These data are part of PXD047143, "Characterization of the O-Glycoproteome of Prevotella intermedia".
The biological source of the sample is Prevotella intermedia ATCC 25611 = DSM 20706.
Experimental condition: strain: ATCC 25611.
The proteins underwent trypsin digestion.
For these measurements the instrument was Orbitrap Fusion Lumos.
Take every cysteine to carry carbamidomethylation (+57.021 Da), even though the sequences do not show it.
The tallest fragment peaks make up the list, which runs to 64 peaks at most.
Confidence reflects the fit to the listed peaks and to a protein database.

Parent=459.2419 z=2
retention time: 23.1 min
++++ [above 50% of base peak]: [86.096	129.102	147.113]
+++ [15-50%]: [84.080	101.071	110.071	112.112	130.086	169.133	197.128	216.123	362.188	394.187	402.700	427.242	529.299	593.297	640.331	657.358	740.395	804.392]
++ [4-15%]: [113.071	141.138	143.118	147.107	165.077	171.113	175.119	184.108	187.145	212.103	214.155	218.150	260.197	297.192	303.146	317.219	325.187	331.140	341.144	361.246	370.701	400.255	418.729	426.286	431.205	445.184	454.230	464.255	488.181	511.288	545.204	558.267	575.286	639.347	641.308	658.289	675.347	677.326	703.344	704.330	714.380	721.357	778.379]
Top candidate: [Delta:H(2)C(2)]-LGQEM[Oxidation]GIK 0.70
Neutral mass: 916.469 Da
Assigned peaks: 147.113 y_1, 260.197 y_2, 317.219 y_3, 464.255 y_4, 593.297 y_5, 721.357 y_6, 778.379 y_7, 197.128 b_2, 325.187 b_3, 454.230 b_4, 658.289 b_6, 129.102 y_1-H2O, 130.086 y_1-NH3, 400.255 y_4-CH4SO, 529.299 y_5-CH4SO, 575.286 y_5-H2O, 657.358 y_6-CH4SO, 703.344 y_6-H2O, 704.330 y_6-NH3, 714.380 y_7-CH4SO, 112.112 a_1, 169.133 a_2, 297.192 a_3, 427.242 precursor-CH4SO 2+, 143.118 internal GI-CO, 171.113 internal GI, 84.080 Imm-K-NH3, 86.096 Imm-L/I, 101.071 Imm-Q